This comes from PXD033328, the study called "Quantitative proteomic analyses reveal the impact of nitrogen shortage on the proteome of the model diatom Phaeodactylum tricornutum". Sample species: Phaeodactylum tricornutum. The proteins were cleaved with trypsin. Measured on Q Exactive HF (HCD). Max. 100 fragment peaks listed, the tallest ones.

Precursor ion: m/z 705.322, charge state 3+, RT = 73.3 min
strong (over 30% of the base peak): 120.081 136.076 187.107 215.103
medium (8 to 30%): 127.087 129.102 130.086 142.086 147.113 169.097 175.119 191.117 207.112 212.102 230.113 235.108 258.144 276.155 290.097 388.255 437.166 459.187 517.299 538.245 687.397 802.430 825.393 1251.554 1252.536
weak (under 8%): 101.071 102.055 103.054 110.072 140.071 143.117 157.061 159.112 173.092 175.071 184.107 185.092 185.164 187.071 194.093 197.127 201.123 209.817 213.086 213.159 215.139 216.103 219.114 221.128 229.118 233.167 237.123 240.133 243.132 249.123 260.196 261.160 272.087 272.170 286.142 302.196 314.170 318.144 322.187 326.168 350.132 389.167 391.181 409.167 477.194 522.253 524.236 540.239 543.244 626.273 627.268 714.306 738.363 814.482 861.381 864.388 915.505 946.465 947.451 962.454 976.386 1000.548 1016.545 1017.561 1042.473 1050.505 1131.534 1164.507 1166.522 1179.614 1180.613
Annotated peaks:
y1 +K	147.11
y2 +E	276.16
y3 +D	391.18
y4 +F	538.25
y5^2+ +I	326.17
y6 +S	738.36
y7 +S	825.39
y8 +H	962.45
y10 +DS	1164.51
y11 +S	1251.55
y11^2+	626.27
b2 +DV	215.10
b3 +V	314.17
y1-H2O	129.10
y1-NH3	130.09
y2-H2O	258.14
a2	187.11
internal-SS-H2O	157.06
internal-SS	175.07
internal-IS	201.12
internal-FI	261.16
internal-SSD-H2O	272.09
internal-SSD	290.10
internal-SDF	350.13
internal-VSSD	389.17
internal-SSDF	437.17
immonium E	102.06
immonium H	110.07
immonium F	120.08
Suggested sequence: DVVSSDFISDSHSSIFDEK - secure, 99%
Monoisotopic mass: 2112.9488 Da | Bonds covered: 12 of 18 | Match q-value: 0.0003 | Neutral mass: 2112.944 Da